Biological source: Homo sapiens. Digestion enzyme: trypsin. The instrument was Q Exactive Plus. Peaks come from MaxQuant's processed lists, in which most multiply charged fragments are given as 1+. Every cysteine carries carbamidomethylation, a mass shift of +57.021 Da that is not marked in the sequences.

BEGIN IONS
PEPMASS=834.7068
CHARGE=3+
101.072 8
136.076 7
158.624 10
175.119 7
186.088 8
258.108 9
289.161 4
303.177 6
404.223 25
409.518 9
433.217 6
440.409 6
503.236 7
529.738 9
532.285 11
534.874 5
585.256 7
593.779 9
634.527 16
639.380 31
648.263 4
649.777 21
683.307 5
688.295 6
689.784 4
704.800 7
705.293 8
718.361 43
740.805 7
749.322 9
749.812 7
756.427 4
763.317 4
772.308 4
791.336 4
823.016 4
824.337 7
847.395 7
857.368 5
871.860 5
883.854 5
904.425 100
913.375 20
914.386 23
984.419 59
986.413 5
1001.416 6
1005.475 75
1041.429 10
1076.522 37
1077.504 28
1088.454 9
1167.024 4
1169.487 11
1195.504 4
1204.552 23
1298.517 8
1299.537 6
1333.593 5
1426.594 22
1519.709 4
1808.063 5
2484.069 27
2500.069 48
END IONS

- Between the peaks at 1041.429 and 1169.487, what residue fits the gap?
  Taking the difference yields 128.058, in agreement with glutamine (Q), residue mass 128.059.

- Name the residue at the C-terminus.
  R = arginine.

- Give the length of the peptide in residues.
  23 amino acid residues.

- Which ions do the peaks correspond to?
  175.12 y1 +R; 303.18 y2 +Q; 404.22 y3 +T; 532.29 y4 +Q; 718.36 y5 +W; 847.40 y6 +E; 904.43 y7 +G; 1005.48 y8 +T; 503.24 y8++; 1076.52 y9 +A; 1204.55 y10 +Q; 1333.59 y11 +E; 913.38 b9; 984.42 b10 +A; 1041.43 b11 +G; 1169.49 b12 +Q; 585.26 b12++; 1298.52 b13 +E; 649.78 b13++; 1426.59 b14 +Q; 749.32 b15++ +A; 593.78 y10-H2O++; 824.34 b8-H2O; 704.80 b14-H2O++; 705.29 b14-NH3++; 740.81 b15-NH3++; 791.34 b16-NH3++; 186.09 internal GQ; 258.11 internal QE; 101.07 imm. Q; 914.39 b9 isotope

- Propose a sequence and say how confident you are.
  LDHCGTGTAAGQEQATGEWQTQR (confident, 99%)

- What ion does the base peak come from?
  At m/z 904.425: y7, corresponding to the last 7 residues (GEWQTQR), charge 1+.

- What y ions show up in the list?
  y1, y2, y3, y4, y5, y6, y7, y8, y9, y10 and y11.

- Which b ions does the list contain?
  b9, b10, b11, b12, b13, b14 and b15.

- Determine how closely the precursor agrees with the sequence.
  Calculated m/z 834.7069 implies an error of -0.2 ppm.